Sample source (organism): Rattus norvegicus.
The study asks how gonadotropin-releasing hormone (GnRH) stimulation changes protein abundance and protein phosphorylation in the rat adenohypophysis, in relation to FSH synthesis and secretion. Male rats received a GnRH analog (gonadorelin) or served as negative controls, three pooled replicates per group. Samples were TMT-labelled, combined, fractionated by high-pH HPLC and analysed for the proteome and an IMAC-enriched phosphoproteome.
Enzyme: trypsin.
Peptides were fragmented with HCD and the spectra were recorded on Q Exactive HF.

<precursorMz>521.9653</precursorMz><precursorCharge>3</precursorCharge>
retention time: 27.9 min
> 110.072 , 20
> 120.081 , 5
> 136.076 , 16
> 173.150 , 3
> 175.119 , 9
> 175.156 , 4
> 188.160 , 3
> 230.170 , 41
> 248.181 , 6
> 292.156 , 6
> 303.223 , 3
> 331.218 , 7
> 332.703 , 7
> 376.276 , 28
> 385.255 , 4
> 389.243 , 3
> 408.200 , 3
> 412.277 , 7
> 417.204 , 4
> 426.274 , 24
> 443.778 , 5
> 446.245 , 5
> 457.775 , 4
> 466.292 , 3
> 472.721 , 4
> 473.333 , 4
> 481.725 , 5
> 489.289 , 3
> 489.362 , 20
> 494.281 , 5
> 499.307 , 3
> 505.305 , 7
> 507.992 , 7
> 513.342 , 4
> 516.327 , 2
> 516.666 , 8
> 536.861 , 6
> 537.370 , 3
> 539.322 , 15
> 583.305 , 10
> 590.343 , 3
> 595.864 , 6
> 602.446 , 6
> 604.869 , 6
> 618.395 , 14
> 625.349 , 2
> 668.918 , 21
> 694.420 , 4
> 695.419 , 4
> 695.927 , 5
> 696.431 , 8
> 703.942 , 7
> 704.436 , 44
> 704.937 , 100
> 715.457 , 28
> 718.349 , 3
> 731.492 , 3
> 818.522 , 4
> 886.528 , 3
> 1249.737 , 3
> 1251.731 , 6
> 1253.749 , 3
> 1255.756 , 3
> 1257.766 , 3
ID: (+229.16)-SEHYSELIK(+229.16), probability 0.99
Modified residues: a TMT 6/10/11-plex tag on the N-terminus and a TMT 6/10/11-plex tag on K9 | Elemental formula: C65[13C]8H116N14[15N]2O21 | Matched intensity: 28% | Bonds covered: 7 of 8 | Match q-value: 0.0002
Ions assigned: tag ion 230.170; y1 376.276; y2 489.362; H immonium 110.072; Y immonium 136.076; b3 583.305; b3(2+) 292.156; y3 602.446; b2 446.245; b6(2+) 481.725; b5(2+) 417.204; y5 818.522; b6-18(2+) 472.721; y4 731.492; b5-18(2+) 408.200